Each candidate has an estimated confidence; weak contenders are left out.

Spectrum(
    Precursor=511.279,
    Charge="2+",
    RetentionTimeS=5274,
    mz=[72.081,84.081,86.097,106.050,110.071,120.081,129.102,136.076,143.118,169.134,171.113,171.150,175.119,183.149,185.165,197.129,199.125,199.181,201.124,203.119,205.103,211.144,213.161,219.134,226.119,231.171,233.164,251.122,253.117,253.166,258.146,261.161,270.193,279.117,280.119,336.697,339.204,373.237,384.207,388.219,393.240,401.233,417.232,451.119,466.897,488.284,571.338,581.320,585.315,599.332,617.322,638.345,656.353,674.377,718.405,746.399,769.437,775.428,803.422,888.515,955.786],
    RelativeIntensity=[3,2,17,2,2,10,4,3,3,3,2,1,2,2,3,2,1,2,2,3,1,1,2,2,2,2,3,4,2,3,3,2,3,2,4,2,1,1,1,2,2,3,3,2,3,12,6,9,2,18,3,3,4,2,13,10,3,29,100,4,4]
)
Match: LRMPTFGLS
Chance of being right: 0.99
Calculated mass: 1020.5426 Da
Explained intensity: 68%
Backbone bonds with an ion: 6 of 8
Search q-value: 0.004
From protein: Periaxin (Prx, O55103)
Protein positions: 391-399
Species: Mus musculus
Measured neutral mass: 1020.543 Da
Order not shown by the fragments: L1-R2, P4-T5
Peak assignments:
106.050 y1
219.134 y2
270.193 b2
401.233 b3
599.332 b5
746.399 b6
803.422 b7
201.124 y2-H2O
258.146 y3-H2O
253.166 b2-NH3
384.207 b3-NH3
581.320 b5-H2O
373.237 a3
571.338 a5
718.405 a6
775.428 a7
143.118 internal-GL-CO
171.113 internal-GL
86.097 imm L/I
120.081 imm F

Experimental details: Material from Mus musculus was analysed. Sample details: strain: CBB6F1; material: mandible (dentary); genotype: wild type; treatment: post-mortem at 21 °C; time: 24 h post-mortem. The digest was prepared with trypsin. Measurements were performed with Q Exactive as the instrument.